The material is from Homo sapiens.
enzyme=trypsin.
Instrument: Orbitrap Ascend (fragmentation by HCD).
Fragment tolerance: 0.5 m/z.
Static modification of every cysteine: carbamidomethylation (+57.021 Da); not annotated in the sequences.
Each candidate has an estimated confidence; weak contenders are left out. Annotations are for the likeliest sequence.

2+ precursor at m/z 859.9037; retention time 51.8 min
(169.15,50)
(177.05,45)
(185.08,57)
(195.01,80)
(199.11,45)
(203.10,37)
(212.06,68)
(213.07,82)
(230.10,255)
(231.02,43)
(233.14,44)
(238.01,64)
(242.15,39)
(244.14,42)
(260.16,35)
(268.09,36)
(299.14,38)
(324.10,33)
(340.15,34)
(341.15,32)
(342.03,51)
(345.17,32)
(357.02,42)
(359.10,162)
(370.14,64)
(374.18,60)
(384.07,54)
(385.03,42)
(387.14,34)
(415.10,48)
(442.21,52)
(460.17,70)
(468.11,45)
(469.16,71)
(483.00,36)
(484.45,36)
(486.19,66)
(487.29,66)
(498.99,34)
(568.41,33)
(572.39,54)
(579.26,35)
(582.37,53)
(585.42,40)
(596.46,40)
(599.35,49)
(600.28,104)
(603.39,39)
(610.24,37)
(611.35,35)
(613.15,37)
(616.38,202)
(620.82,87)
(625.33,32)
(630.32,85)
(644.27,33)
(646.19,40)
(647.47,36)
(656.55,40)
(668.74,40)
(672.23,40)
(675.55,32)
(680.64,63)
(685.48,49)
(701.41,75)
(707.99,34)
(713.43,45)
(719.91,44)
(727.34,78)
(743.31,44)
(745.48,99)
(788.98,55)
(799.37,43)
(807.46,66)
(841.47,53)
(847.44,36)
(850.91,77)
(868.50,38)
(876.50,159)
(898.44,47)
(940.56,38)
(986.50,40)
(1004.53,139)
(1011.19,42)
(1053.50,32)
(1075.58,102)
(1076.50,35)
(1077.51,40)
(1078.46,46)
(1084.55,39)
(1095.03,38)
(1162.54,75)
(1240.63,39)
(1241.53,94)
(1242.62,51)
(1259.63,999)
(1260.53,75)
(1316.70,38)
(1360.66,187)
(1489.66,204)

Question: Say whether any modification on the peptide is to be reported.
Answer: Yes: a heavy SILAC label on R15.

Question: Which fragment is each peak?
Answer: y1 = 185.08 | b2-H2O = 212.06 | b2-NH3 = 213.07 | b2 = 230.10 | y2 = 299.14 | b3 = 359.10 | b4-H2O = 442.21 | b4 = 460.17 | y5-NH3 = 599.35 | y5 = 616.38 | y11^2+ = 630.32 | b6 = 644.27 | y6-H2O = 727.34 | y6 or y13^2+ = 745.48 | y7 = 876.50 | y8-H2O = 986.50 | y8 = 1004.53 | y9 = 1075.58 | y9 iso1 = 1076.50 | y10 = 1162.54 | y11-H2O = 1241.53 | y11 = 1259.63 | y11 iso1 = 1260.53 | y12 = 1360.66 | y13 = 1489.66

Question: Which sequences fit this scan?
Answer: TQETPSAQMEGFLNR[+10.0083]
Confidence in the match: very high, 99%
Close rivals: none